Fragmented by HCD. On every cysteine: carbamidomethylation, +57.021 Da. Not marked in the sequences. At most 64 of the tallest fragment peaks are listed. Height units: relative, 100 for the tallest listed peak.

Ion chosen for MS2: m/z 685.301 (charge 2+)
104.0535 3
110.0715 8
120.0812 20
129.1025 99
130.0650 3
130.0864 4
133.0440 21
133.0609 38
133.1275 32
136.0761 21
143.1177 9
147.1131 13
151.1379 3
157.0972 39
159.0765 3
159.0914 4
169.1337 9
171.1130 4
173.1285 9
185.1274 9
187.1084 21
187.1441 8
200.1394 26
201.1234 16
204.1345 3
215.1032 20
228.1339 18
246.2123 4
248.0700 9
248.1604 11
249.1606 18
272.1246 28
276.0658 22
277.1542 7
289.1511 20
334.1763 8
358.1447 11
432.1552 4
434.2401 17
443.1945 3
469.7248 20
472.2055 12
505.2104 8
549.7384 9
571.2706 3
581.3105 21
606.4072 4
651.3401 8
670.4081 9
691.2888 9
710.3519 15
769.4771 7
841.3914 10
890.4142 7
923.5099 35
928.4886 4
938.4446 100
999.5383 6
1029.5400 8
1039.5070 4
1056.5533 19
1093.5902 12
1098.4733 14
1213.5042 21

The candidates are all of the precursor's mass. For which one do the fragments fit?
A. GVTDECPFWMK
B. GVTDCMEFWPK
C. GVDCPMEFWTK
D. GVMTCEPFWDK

C. b and y ions with a match: 3 for A, 3 for B, 14 for C and 3 for D.

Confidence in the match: near certain
Peak annotations: [(938.4446, "y7"), (129.1025, "a2"), (157.0972, "b2"), (272.1246, "b3"), (276.0658, "int. DC"), (1213.5042, "y9"), (581.3105, "y4"), (187.1084, "int. VD-CO"), (133.0440, "Imm-C(cam)"), (120.0812, "Imm-F"), (215.1032, "int. VD"), (469.7248, "y7(2+)"), (434.2401, "y3"), (710.3519, "y5"), (1098.4733, "y8"), (147.1131, "y1"), (248.1604, "y2"), (358.1447, "int. PME"), (841.3914, "y6"), (691.2888, "int. PMEFW"), (549.7384, "y8(2+)"), (248.0700, "int. DC-CO"), (505.2104, "int. PMEF"), (432.1552, "b4"), (159.0914, "Imm-W"), (130.0864, "y1-NH3"), (104.0535, "Imm-M")]